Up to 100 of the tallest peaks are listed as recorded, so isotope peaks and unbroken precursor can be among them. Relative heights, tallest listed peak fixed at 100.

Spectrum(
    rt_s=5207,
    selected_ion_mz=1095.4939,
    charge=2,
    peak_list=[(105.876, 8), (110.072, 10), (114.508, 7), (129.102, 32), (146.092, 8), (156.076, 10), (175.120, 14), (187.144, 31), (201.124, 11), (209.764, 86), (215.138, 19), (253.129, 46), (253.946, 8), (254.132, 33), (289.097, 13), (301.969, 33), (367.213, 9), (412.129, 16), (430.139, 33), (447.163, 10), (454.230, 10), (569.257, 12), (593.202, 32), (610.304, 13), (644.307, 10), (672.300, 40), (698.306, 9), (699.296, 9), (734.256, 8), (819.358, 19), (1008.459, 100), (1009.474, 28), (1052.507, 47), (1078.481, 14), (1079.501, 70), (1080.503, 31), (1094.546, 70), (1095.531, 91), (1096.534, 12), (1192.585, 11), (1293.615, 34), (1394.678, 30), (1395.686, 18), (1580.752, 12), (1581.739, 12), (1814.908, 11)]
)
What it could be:
- QC[Carbamidomethyl]SAYWTTLAPNVEDYSGK - 99%
Theoretical neutral mass: 2188.9735 Da
Mass error: -0.1 ppm
Share of listed intensity explained: 40%
Backbone bonds with an ion: 10 of 18
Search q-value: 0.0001
Precursor neutral mass: 2188.973 Da
Order not fixed by the main ion series: Q1-C2, S3-A4, P11-V13, Y16-K19
Fragment assignments: y1-H2O = 129.102, internal TL-CO = 187.144, internal TL = 215.138, b2 = 289.097, b4-NH3 = 430.139, b4 = 447.163, y4 = 454.230, y5 = 569.257, b5-NH3 = 593.202, y6 = 698.306, y9 = 1008.459, y10 = 1079.501, y10 isotope = 1080.503, y11 = 1192.585, y13 = 1394.678, y13 isotope = 1395.686, y14 = 1580.752

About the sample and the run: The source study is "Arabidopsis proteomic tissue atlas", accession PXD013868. Sample: Arabidopsis thaliana. Protein digestion was performed with trypsin. The instrument was Q Exactive HF, and the fragmentation method was HCD.